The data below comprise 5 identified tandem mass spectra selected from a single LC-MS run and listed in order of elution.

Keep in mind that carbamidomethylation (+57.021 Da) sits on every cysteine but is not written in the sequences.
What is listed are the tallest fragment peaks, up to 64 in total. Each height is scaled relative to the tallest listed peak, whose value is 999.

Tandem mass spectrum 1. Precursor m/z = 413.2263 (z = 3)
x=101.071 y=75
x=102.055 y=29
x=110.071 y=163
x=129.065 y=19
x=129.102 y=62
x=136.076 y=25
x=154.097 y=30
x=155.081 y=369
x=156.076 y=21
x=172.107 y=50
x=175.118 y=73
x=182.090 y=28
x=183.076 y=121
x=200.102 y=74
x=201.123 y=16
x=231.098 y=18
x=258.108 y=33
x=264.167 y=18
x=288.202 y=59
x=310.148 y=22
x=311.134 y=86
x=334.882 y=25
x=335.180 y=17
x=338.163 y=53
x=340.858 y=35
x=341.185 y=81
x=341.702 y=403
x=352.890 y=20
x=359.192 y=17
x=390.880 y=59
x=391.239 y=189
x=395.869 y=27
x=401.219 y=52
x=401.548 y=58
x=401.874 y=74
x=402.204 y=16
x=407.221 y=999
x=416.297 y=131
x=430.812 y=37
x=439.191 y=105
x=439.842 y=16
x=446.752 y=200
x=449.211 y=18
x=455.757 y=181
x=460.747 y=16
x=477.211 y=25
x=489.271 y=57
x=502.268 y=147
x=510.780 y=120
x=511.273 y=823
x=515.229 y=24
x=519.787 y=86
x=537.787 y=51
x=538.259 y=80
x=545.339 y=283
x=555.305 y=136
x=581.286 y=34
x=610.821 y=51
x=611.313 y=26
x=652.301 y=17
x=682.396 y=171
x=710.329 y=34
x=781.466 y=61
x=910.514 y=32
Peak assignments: 101.071: a1, 102.055: imm(E), 110.071: imm(H), 172.107: a2, 175.118: y1, 182.090: b2-H2O, 183.076: b2-NH3, 200.102: b2, 258.108: int. QE, 264.167: y4-H2O 2+, 288.202: y2, 310.148: b3-H2O, 311.134: b3-NH3, 338.163: b6-H2O 2+, 341.702: y5 2+, 391.239: y6 2+, 407.221: p-H2O 3+, 416.297: y3, 439.191: b4-H2O, 446.752: y7-H2O 2+, 455.757: y7 2+, 510.780: y8-H2O 2+, 511.273: y8-NH3 2+, 519.787: y8 2+, 538.259: b5-H2O, 545.339: y4, 555.305: y9 2+, 682.396: y5, 781.466: y6, 910.514: y7
Peptide: QAQEVHEKLR
Estimated confidence: secure, 99%
Chemical formula: C52H88N18O17
Precursor neutral mass: 1236.657 Da

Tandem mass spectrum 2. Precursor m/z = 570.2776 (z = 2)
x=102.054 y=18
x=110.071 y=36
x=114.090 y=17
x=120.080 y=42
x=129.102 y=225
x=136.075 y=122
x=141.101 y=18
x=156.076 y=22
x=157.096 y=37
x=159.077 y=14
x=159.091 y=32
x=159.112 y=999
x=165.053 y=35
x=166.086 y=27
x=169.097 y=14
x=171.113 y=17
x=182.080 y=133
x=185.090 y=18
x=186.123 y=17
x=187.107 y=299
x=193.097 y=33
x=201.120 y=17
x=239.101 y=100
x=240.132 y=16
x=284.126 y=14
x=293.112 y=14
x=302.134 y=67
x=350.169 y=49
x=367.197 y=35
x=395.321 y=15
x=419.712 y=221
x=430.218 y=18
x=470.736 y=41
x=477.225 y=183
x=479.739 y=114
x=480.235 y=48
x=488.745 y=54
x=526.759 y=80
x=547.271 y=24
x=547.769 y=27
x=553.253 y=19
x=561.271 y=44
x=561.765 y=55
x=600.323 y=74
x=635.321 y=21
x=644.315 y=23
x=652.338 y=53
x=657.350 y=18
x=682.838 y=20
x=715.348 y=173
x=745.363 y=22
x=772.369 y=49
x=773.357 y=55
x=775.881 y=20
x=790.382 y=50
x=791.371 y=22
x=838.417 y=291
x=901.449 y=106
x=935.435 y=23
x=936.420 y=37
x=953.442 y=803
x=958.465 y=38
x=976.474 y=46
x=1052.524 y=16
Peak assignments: 102.054: imm(E), 136.075: imm(Y), 159.091: imm(W), 159.112: a2, 169.097: b2-H2O, 182.080: y1, 186.123: int. KG, 187.107: b2, 239.101: y2, 284.126: b3-H2O, 302.134: b3, 350.169: y3-NH3, 367.197: y3, 419.712: y6 2+, 470.736: b8-H2O 2+, 477.225: y7 2+, 479.739: b8 2+, 526.759: y8 2+, 561.271: p-H2O 2+, 561.765: p-NH3 2+, 600.323: int. WREK, 644.315: b5, 652.338: y5, 745.363: a6, 773.357: b6, 838.417: y6, 901.449: b7, 935.435: y7-H2O, 936.420: y7-NH3, 953.442: y7, 958.465: b8
Peptide: SVDWREKGY
Estimated confidence: secure, 99%
Chemical formula: C51H74N14O16
Precursor neutral mass: 1138.541 Da

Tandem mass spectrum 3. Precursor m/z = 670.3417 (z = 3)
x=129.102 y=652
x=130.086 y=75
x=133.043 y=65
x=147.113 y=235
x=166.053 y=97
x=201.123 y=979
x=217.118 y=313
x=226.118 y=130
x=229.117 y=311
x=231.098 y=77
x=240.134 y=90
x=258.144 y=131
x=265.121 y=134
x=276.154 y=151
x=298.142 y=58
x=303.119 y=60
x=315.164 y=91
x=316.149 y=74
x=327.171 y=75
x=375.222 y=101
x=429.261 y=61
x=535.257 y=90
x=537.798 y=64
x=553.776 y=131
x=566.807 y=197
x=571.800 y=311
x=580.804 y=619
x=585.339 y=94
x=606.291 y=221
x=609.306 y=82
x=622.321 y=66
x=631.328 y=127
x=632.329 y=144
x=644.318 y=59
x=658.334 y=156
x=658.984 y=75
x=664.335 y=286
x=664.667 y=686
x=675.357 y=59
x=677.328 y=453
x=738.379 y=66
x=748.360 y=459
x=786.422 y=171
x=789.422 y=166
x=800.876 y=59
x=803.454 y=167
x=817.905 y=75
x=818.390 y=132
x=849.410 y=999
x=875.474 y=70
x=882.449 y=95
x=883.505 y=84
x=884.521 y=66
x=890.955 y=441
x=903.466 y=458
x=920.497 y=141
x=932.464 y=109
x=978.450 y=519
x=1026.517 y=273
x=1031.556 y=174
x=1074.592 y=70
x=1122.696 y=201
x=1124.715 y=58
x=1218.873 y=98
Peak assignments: 129.102: y1-H2O, 130.086: y1-NH3, 133.043: imm(C(cam)), 147.113: y1, 201.123: a2, 229.117: b2, 231.098: int. ET, 258.144: y2-H2O, 276.154: y2, 298.142: b3-H2O, 315.164: int. TAAA, 316.149: b3, 375.222: y3, 535.257: y4, 553.776: y10 2+, 571.800: b10-H2O 2+, 580.804: b10 2+, 585.339: b5, 606.291: y5, 622.321: b11-H2O 2+, 631.328: b11 2+, 658.334: b12-NH3 2+, 664.335: p-H2O 3+, 664.667: p-NH3 3+, 677.328: y6, 748.360: y7, 789.422: b7, 817.905: b15 2+, 849.410: y8, 875.474: a8, 890.955: y16 2+, 903.466: b8, 978.450: y9, 1031.556: b9
Peptide: DLSIRGFNKETAAACVEK
Estimated confidence: secure, 99%
Chemical formula: C85H141N25O29S
Precursor neutral mass: 2008.003 Da

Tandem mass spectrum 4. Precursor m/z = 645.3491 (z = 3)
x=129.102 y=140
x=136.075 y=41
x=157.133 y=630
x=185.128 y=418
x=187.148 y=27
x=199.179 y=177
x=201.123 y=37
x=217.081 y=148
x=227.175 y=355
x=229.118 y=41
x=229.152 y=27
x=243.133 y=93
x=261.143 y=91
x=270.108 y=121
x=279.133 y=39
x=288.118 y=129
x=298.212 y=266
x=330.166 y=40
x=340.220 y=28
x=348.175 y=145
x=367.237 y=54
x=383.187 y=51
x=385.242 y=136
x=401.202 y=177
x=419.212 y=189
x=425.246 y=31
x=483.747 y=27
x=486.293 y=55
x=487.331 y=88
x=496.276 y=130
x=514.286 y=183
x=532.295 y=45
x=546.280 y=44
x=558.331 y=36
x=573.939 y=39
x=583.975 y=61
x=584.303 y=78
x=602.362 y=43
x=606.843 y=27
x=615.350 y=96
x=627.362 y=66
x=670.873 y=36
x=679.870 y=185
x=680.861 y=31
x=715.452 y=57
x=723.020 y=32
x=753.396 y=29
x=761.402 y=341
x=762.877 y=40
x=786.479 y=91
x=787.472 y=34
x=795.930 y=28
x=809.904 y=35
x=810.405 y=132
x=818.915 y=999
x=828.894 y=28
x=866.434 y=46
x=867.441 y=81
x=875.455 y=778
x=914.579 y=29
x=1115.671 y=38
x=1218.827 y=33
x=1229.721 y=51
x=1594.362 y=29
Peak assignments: 136.075: imm(Y), 157.133: a2, 185.128: b2, 199.179: int. LI-CO, 201.123: int. ID-CO, 227.175: int. LI, 229.118: int. ID, 298.212: b3, 487.331: y4, 546.280: y14 3+, 558.331: y10 2+, 583.975: y15 3+, 602.362: y5, 606.843: y11-NH3 2+, 615.350: y11 2+, 670.873: y12-H2O 2+, 679.870: y12 2+, 715.452: y6, 761.402: y13 2+, 786.479: y7, 809.904: y14-H2O 2+, 810.405: y14-NH3 2+, 818.915: y14 2+, 875.455: y15 2+, 914.579: y8
Peptide: ALIDYENSNKALDKARL
Estimated confidence: secure, 99%
Chemical formula: C84H140N24O28
Precursor neutral mass: 1933.025 Da

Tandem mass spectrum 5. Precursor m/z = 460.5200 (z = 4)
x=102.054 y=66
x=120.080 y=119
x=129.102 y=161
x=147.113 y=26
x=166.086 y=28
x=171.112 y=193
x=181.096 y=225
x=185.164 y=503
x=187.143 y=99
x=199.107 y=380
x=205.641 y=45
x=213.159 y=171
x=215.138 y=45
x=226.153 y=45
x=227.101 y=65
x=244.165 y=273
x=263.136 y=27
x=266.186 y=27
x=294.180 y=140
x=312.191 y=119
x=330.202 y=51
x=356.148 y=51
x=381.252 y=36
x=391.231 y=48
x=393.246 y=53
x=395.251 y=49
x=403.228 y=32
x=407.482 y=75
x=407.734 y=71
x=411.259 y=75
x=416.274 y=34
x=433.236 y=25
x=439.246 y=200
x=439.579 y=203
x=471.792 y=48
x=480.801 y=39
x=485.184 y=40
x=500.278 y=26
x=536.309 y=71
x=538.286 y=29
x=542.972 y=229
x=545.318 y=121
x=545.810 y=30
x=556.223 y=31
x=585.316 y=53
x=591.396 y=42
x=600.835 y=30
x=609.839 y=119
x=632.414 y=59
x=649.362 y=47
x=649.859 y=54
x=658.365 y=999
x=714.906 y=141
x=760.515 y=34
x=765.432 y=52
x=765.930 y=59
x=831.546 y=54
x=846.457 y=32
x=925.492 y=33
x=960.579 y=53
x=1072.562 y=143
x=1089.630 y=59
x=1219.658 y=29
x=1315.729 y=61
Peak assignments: 102.054: imm(E), 120.080: imm(F), 129.102: y1-H2O, 147.113: y1, 171.112: int. PT-CO, 181.096: int. PT-H2O, 185.164: a2, 187.143: int. TI-CO, 199.107: int. PT, 213.159: b2, 215.138: int. TI, 226.153: y2-H2O, 227.101: int. PE, 244.165: y2, 294.180: int. LPT-H2O, 312.191: int. LPT, 391.231: y3, 393.246: b4-H2O, 407.482: y14 4+, 407.734: y14 4+ 13C, 411.259: b4, 416.274: y7 2+, 439.246: y11 3+, 439.579: y11 3+ 13C, 471.792: y8-H2O 2+, 480.801: y8 2+, 485.184: int. PEEE, 536.309: y9-H2O 2+, 538.286: int. PTIPE, 542.972: y14 3+, 545.318: y9 2+, 556.223: int. PEEEA, 600.835: y10-H2O 2+, 609.839: y10 2+, 632.414: y5, 649.362: y11-H2O 2+, 649.859: y11-NH3 2+, 658.365: y11 2+, 714.906: y12 2+, 760.515: y6, 765.432: y13 2+, 765.930: y13 2+ 13C, 831.546: y7, 960.579: y8, 1089.630: y9, 1315.729: y11
Peptide: VLPTIPEEEAKKLFPK
Estimated confidence: secure, 99%
Chemical formula: C87H143N19O24
Precursor neutral mass: 1838.051 Da

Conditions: Organism(s): Homo sapiens. Fragmentation type: HCD.